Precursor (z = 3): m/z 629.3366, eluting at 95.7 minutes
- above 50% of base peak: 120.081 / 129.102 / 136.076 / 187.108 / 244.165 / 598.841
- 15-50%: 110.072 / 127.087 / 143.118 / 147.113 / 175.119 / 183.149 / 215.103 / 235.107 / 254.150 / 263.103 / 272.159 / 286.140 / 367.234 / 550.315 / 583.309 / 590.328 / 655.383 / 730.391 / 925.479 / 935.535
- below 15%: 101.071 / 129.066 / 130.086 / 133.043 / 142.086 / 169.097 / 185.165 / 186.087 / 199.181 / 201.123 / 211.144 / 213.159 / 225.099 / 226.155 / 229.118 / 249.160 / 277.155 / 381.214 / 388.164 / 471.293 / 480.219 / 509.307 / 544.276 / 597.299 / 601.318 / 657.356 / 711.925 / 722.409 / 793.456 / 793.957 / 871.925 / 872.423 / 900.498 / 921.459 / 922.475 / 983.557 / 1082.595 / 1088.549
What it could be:
1) [+57.0215]-LTLSEVTGQGLC[+57.0215]VGAVPK (low)
Labelled peaks:
147.113,y_1
244.165,y_2
471.293,y_5
730.391,y_7
900.498,y_9
272.159,b_2
601.318,b_5
129.102,y_1-H2O
130.086,y_1-NH3
226.155,y_2-H2O
254.150,b_2-H2O
367.234,b_3-H2O
583.309,b_5-H2O
143.118,a_1
101.071,Imm-Q
133.043,Imm-C(cam)

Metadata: Organisms in this study: Homo sapiens and Mus musculus. Recorded for this sample: strain: Pan02 (pancreatic cancer cell line); material: exosomes from cell culture supernatant; extract: sequential ultracentrifugation, tryptic digest. The peptides result from digestion with trypsin. Fragmentation = HCD.